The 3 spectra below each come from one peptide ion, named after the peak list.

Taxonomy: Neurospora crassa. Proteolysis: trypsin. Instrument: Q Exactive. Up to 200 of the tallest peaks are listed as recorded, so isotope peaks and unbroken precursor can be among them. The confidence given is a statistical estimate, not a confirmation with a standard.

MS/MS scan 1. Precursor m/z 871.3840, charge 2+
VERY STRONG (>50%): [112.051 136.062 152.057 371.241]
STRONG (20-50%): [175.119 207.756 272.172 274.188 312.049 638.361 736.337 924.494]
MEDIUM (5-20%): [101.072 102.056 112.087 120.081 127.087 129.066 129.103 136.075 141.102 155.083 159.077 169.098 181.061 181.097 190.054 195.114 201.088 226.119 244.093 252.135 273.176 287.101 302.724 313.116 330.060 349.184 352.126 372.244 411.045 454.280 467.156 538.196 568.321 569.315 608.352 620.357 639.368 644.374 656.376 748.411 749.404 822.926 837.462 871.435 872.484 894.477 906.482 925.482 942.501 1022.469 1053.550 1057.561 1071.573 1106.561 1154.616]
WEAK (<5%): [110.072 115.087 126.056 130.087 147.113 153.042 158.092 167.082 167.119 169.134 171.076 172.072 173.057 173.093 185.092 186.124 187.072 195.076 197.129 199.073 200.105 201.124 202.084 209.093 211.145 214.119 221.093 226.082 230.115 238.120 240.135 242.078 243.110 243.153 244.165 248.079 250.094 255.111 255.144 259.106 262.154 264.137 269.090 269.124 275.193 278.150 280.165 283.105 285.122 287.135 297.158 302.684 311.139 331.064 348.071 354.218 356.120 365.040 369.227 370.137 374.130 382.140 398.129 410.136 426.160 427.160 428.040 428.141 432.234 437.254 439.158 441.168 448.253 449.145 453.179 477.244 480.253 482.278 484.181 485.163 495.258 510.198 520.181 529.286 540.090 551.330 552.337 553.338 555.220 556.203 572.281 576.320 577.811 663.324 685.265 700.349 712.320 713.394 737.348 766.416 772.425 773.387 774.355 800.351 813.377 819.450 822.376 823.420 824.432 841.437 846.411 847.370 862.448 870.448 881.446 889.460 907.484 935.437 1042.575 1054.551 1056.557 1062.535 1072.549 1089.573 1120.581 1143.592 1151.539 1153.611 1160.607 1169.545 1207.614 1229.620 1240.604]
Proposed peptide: GADGNSAFSAQPST(ph)PVR 0.90; or GADGNSAFSAQPS(ph)TPVR 0.05
Too few site-determining ions to place the modification firmly.
Fragment annotation (best match): 175.119 y1 +R, 274.188 y2 +V, 371.241 y3 +P, 736.337 y6 +PST(ph), 935.437 y8 +AQ, 1022.469 y9 +S, 1169.545 y10 +F, 129.066 b2 +GA, 244.093 b3 +D, 158.092 y1-NH3, 354.218 y3-NH3, 454.280 y4-H3PO4, 638.361 y6-H3PO4, 766.416 y7-H3PO4, 847.370 y7-NH3, 837.462 y8-H3PO4, 924.494 y9-H3PO4, 1229.620 y12-H3PO4, 712.320 y13-H2O++, 226.082 b3-H2O, 283.105 b4-H2O, 398.129 b5-NH3, 484.181 b6-H2O, 485.163 b6-NH3, 555.220 b7-H2O, 556.203 b7-NH3, 101.072 a2, 259.106 int(GNS), 269.124 int(SAQ-H2O), 287.101 int(DGN), 287.135 int(SAQ), 297.158 int(AQP), 374.130 int(DGNS), 112.087 Imm-R-NH3, 120.081 Imm-F, 275.193 y2 13C, 372.244 y3 13C, 639.368 y6-H3PO4 13C

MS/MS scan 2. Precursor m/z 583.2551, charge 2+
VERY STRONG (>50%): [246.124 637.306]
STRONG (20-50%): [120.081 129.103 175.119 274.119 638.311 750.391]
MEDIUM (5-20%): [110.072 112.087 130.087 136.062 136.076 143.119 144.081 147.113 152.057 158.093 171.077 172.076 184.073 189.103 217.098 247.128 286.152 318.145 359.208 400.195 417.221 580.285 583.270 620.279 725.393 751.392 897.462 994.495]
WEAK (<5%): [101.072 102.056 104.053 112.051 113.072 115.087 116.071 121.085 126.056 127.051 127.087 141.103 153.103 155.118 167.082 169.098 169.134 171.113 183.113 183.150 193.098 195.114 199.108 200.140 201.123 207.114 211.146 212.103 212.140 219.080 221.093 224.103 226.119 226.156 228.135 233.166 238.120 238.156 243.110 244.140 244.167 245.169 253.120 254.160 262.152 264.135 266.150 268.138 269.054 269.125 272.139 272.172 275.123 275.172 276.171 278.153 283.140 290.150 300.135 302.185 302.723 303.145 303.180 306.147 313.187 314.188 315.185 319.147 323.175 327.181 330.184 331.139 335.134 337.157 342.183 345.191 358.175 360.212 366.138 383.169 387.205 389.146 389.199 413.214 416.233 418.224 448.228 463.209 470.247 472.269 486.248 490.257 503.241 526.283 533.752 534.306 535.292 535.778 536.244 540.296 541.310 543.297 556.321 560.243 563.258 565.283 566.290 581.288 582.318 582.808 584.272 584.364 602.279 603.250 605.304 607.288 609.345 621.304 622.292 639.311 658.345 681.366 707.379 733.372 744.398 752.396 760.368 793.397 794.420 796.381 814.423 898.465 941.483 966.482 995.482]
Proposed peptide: TS(ph)FLGYNQR 0.90; or T(ph)SFLGYNQR 0.10
Too few site-determining ions to place the modification firmly.
Fragment annotation (best match): 175.119 y1 +R, 303.180 y2 +Q, 417.221 y3 +N, 580.285 y4 +Y, 637.306 y5 +G, 750.391 y6 +L, 897.462 y7 +F, 269.054 b2 +TS(ph), 158.093 y1-NH3, 286.152 y2-NH3, 400.195 y3-NH3, 563.258 y4-NH3, 620.279 y5-NH3, 966.482 y8-H3PO4, 171.077 b2-H3PO4, 318.145 b3-H3PO4, 143.119 int(LG-CO), 171.113 int(LG), 193.098 int(GY-CO), 221.093 int(GY), 243.110 int(NQ), 335.134 int(GYN), 101.072 Imm-Q, 112.087 Imm-R-NH3, 120.081 Imm-F, 136.076 Imm-Y, 121.085 Imm-F 13C, 319.147 b3-H3PO4 13C, 418.224 y3 13C, 581.288 y4 13C, 638.311 y5 13C, 639.311 y5 13C2, 751.392 y6 13C, 752.396 y6 13C2, 898.465 y7 13C

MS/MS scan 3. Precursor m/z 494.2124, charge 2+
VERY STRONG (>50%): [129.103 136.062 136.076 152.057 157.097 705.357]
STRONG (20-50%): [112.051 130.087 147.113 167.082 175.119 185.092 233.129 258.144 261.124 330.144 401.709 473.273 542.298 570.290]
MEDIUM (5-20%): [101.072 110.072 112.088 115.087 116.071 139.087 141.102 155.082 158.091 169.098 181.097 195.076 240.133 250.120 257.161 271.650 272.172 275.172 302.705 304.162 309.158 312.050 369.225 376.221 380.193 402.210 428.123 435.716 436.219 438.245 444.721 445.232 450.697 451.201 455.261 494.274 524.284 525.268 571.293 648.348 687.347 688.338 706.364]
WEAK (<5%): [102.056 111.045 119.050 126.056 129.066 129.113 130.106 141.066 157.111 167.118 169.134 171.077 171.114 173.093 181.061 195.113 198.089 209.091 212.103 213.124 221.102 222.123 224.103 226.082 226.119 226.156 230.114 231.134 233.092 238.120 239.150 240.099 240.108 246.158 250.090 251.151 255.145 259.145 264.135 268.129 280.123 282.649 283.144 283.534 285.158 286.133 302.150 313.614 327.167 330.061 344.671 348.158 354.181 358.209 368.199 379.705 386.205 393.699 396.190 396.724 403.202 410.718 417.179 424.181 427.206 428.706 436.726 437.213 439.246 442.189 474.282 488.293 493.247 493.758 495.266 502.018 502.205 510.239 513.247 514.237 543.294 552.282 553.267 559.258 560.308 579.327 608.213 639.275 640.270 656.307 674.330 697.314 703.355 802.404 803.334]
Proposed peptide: SPYS(ph)PTQK 0.99
Fragment annotation: 147.113 y1 +K, 275.172 y2 +Q, 376.221 y3 +T, 473.273 y4 +P, 640.270 y5 +S(ph), 803.334 y6 +Y, 450.697 y7++ +P, 185.092 b2 +SP, 348.158 b3 +Y, 129.103 y1-H2O, 130.087 y1-NH3, 257.161 y2-H2O, 258.144 y2-NH3, 358.209 y3-H2O, 455.261 y4-H2O, 542.298 y5-H3PO4, 271.650 y5-H3PO4++, 705.357 y6-H3PO4, 802.404 y7-H3PO4, 401.709 y7-H3PO4++, 442.189 y7-NH3++, 167.082 b2-H2O, 330.144 b3-H2O, 417.179 b4-H3PO4, 157.097 a2, 309.158 int(PTQ-H2O), 327.167 int(PTQ), 428.123 int(PYS(ph)), 101.072 Imm-Q, 136.076 Imm-Y, 130.106 y1-H2O 13C, 259.145 y2-NH3 13C, 402.210 y7-H3PO4++ 13C, 451.201 y7++ 13C, 706.364 y6-H3PO4 13C